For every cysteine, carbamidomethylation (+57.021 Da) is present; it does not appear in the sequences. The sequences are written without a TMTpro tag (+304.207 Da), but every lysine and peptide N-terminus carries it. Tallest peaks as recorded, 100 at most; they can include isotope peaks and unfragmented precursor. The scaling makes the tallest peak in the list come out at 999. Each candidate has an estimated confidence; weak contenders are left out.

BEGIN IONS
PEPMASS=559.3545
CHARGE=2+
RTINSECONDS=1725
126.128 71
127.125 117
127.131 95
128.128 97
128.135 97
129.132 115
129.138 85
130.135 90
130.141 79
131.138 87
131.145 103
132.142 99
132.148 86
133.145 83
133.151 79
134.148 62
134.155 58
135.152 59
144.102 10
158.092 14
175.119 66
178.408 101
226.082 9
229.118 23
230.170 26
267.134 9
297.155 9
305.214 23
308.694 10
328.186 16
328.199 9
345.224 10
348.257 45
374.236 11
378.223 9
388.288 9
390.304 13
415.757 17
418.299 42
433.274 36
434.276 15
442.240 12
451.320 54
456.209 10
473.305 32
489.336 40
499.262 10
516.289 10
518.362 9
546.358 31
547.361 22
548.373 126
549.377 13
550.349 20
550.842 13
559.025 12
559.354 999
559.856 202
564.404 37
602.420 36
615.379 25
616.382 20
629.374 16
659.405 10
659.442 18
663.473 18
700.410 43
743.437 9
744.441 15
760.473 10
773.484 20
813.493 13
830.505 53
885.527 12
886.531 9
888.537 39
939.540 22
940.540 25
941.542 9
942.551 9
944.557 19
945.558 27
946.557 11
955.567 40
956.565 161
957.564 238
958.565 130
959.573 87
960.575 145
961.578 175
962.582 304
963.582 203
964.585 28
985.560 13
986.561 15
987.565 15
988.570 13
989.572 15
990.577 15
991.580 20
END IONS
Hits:
* LALGNGLR | weak, 50%
* LAIGNGIR | weak, 50%
Mass alone cannot separate the I and L versions.
Fragment assignments, taking the likeliest candidate:
559.354 → precursor²⁺
559.856 → precursor²⁺ 13C
127.125 → reporter
129.132 → reporter
131.145 → reporter
132.142 → reporter
128.135 → reporter
128.128 → reporter
127.131 → reporter
130.135 → reporter
131.138 → reporter
132.148 → reporter
129.138 → reporter
133.145 → reporter
133.151 → reporter
130.141 → reporter
126.128 → reporter
175.119 → y1
134.148 → reporter
135.152 → reporter
134.155 → reporter
830.505 → b6
700.410 → y7
418.299 → b1
489.336 → b2
602.420 → b3
305.214 → cleaved tag
550.349 → precursor-H2O²⁺
773.484 → b5
659.442 → b4
629.374 → y6
158.092 → y1-NH3
390.304 → a1
550.842 → precursor-NH3²⁺
442.240 → y4-NH3
516.289 → y5
499.262 → y5-NH3
345.224 → y3
328.199 → y3-NH3

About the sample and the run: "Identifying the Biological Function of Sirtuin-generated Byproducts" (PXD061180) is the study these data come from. Species sampled: Homo sapiens. Sample details: strain: HCT116; material: cell lysate; extract: soluble fraction after 48-58 °C heat gradient; multiplexed treatments: water control, O-acetyl-ADP-ribose, ADP-ribose, nicotinamide, NAD, AMP (1 mM each). Protease for the digest: trypsin. Mass spectrometer: Orbitrap Fusion Lumos. Fragmentation method: HCD.